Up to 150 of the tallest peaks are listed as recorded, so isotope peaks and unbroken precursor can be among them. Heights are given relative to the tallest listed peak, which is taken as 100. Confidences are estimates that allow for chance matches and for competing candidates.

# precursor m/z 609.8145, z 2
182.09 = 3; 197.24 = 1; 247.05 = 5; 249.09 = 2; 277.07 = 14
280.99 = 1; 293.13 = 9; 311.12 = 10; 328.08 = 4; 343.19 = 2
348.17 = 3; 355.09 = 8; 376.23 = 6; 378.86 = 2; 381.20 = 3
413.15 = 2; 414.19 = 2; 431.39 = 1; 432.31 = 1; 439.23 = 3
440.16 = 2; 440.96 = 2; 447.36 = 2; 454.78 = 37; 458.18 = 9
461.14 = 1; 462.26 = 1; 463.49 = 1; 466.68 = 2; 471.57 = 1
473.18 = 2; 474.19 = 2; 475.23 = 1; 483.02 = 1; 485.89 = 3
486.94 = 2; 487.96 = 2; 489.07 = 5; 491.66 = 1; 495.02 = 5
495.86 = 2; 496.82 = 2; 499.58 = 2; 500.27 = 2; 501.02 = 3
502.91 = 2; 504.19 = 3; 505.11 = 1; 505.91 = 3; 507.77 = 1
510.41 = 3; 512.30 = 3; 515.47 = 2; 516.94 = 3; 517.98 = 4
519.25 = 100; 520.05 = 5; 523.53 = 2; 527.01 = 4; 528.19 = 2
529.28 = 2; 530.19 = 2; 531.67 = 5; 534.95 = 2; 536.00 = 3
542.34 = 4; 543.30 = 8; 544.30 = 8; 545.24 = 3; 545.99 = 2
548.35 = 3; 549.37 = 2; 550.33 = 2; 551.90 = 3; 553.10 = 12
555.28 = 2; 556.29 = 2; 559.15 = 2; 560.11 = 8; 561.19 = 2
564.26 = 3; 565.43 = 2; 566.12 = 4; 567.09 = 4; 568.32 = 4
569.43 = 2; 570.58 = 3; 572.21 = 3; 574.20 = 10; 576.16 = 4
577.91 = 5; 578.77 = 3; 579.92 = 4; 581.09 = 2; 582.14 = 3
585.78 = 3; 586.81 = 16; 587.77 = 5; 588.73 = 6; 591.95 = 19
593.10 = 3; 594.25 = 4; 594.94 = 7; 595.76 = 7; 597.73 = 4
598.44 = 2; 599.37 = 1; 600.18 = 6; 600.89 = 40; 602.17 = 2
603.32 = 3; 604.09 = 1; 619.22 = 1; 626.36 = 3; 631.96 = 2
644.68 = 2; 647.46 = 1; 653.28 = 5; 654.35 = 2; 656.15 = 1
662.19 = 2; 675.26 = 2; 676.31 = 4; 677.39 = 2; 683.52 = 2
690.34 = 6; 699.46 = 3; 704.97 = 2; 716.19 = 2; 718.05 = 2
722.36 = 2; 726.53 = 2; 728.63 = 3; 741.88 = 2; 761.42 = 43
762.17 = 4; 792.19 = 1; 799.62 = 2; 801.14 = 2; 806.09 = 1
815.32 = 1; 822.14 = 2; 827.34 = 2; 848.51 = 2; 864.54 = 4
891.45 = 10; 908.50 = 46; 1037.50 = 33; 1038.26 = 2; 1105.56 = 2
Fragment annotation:
182.09 y1 +Y
311.12 y2 +E
458.18 y3 +F
676.31 y5 +FA
343.19 b1 +(tmt)-I
543.30 b3 +AE
690.34 b4 +F
761.42 b5 +A
908.50 b6 +F
1037.50 b7 +E
293.13 y2-H2O
891.45 b6-NH3
600.89 parent-H2O^2
Matches:
1. (tmt)-IAEFAFEY - confident
Mods: a TMT 6/10/11-plex tag on the N-terminus | Elemental formula: C57[13C]4H84N9[15N]O16 | Precursor mass error: -2.2 ppm | Matched intensity: 29% | Bonds covered: 6 of 7 | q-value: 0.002 | Protein match: Isocitrate dehydrogenase [NAD] subunit alpha, mitochondrial (Idh3a, Q99NA5) | Species: Rattus norvegicus | Peptide ends: one end was not made by the enzyme | Order not fixed by the main ion series: A2-E3

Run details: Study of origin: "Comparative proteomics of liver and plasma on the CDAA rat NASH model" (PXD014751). The sample was sourced from Rattus norvegicus. Sample conditions: strain: Han Wistar (RjHan:WI); time: 12 weeks on diet; diet: CDAA and CSAA animals mixed in one TMT plex. Proteins were subjected to digestion with trypsin. The fragmentation method was CID, and the measurements were made on Orbitrap Fusion Lumos. Low-resolution MS/MS; allow 0.5 m/z on fragment masses.